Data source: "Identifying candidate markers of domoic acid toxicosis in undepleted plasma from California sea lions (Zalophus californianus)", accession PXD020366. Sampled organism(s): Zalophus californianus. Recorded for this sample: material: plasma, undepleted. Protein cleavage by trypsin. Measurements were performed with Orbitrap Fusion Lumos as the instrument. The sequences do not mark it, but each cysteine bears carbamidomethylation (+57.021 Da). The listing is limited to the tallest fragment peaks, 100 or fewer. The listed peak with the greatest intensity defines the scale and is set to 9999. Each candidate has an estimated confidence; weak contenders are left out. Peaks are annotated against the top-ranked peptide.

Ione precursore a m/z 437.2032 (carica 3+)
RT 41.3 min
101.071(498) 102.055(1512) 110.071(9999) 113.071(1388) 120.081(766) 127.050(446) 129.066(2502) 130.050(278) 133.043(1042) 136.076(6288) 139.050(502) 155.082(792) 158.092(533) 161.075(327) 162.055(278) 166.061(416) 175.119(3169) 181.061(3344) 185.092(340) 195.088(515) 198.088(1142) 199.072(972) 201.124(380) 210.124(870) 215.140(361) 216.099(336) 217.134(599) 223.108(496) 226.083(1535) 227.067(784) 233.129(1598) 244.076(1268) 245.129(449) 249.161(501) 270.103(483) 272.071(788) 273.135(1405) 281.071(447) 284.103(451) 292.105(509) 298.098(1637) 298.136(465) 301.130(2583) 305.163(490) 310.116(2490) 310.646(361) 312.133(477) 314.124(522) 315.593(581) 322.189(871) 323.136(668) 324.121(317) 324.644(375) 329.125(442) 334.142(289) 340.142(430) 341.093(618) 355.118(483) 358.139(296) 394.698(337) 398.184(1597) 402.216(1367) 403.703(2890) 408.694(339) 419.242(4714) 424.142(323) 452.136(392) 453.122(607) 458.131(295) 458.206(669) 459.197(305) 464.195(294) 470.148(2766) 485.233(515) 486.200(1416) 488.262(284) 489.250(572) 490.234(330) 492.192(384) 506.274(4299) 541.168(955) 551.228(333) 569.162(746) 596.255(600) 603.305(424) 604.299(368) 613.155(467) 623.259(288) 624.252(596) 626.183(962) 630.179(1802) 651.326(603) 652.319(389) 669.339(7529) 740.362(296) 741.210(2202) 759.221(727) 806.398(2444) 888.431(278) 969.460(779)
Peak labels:
mz,ion
110.071,immonium H
669.339,y5
136.076,immonium Y
419.242,y3
506.274,y4
175.119,y1
403.703,y6(2+)
301.130,internal YH
806.398,y6
398.184,internal PYH
226.083,b2-H2O
486.200,b4-H2O
273.135,internal YH-CO
402.216,y3-NH3
322.189,y2
210.124,y3(2+)
227.067,b2-NH3
969.460,y7
120.081,immonium F
323.136,b3-H2O
651.326,y5-H2O
489.250,y4-NH3
158.092,y1-NH3
485.233,y7(2+)
101.071,a1
305.163,y2-NH3
312.133,b5-H2O(2+)
245.129,y4-NH3(2+)
185.092,internal SP
394.698,y6-H2O(2+)
216.099,a2
551.228,internal YHYS
324.121,b3-NH3
464.195,internal YHY
623.259,b5-H2O
488.262,y4-H2O
Peptide call: QDPYHYSPFR (confidence 99%)
Modified residues: none | Elemental formula: C61H80N16O17 | Precursor error: -0.7 ppm | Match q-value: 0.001 | Species: Zalophus californianus | Neutral mass: 1308.588 Da | Termini: one end was not made by the enzyme